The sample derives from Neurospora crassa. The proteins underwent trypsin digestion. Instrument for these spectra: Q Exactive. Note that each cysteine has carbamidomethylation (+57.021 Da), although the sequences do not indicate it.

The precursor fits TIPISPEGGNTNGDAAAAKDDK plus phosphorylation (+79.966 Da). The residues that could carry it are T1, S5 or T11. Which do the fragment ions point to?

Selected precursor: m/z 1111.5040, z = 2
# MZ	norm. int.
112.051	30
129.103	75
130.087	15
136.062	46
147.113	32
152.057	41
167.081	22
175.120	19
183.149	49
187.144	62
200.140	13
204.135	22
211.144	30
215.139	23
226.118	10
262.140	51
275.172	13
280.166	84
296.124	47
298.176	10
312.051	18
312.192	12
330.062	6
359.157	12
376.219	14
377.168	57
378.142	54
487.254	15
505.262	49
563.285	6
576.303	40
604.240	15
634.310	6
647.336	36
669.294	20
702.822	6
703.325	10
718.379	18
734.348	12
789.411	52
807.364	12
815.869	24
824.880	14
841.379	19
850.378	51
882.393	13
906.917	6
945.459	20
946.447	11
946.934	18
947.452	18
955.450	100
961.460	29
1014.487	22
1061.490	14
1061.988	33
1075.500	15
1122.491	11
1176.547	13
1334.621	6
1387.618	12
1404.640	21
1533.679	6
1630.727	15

S5 carries the modification: TIPIS(+79.97)PEGGNTNGDAAAAKDDK. Supporting ion data: b2 at 215.139 and b3 at 312.192. Fit: S5, not T1. The fragment evidence, y17++ at 815.869, y15 at 1404.640 and y17 at 1630.727, agrees with S5 but not with T11.

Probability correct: 99%
Peaks accounted for:
147.113  y1
262.140  y2
377.168  y3
505.262  y4
576.303  y5
647.336  y6
718.379  y7
789.411  y8
961.460  y10
1075.500  y11
1176.547  y12
1404.640  y15
702.822  y15++
1533.679  y16
1630.727  y17
815.869  y17++
215.139  b2
312.192  b3
129.103  y1-H2O
130.087  y1-NH3
359.157  y3-H2O
487.254  y4-H2O
1387.618  y15-NH3
807.364  y17-NH3++
850.378  y18-H3PO4++
906.917  y19-H3PO4++
955.450  y20-H3PO4++
187.144  a2
183.149  int(IP-CO)
200.140  int(AK)
211.144  int(IP)
378.142  int(PIS(+79.97))
604.240  int(PIS(+79.97)PE)
703.325  y15++ isotope